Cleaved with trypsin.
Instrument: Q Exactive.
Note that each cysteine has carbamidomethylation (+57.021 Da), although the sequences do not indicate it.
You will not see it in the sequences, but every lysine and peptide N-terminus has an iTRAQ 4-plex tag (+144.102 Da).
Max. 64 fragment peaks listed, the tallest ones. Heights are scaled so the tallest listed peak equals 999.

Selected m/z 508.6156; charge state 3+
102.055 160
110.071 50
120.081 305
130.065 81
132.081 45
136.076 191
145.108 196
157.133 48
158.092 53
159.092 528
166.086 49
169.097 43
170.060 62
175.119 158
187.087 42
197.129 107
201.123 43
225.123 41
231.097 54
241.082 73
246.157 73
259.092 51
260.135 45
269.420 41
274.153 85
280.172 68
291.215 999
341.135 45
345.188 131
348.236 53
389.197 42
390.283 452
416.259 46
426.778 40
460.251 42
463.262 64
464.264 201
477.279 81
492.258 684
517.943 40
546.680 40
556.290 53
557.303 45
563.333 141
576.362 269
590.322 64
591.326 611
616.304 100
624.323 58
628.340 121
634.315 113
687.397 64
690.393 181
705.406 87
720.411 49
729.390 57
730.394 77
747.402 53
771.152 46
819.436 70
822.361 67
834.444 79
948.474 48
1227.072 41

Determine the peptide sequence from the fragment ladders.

Precursor at m/z 508.6156 and 3+, hence neutral mass 1522.825 Da.

y ions: C-terminus first, starting mass water plus a proton (19.018):
y1 291.215: +272.197 = K(+144.10)
y2 390.283: +99.068 = V
y3 576.362: +186.079 = W
y4 705.406: +129.044 = E
y5 834.444: +129.038 = E
From the last y ion to the whole peptide (MH+): 689.39 = a stretch that the mass alone does not identify

b series read N-terminus first; origin at a proton (1.007):
b1 274.153: +273.146 = E with the terminal +144.10
b2 345.188: +71.035 = A
b3 492.258: +147.070 = F
b4 591.326: +99.068 = V
b5 690.393: +99.067 = V
b6 819.436: +129.043 = E
b7 948.474: +129.038 = E
From the end of the b ladder to the whole peptide (MH+, less water): 557.35 = a stretch that the mass alone does not identify

The assignment is EAFVVEEWVK, and calculation gives its mass as 1522.828 Da.

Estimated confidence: high
Explained peaks: 102.06 imm. E | 120.08 imm. F | 145.11 whole tag | 159.09 imm. W | 231.10 int(EE-CO) | 241.08 int(EE-H2O) | 246.16 a1 | 259.09 int(EE) | 274.15 b1 | 280.17 y3-NH3 2+ | 291.22 y1 | 345.19 b2 | 390.28 y2 | 464.26 a3 | 492.26 b3 | 563.33 a4 | 576.36 y3 | 590.32 y8 2+ | 591.33 b4 | 687.40 y4-H2O | 690.39 b5 | 705.41 y4 | 819.44 b6 | 834.44 y5 | 948.47 b7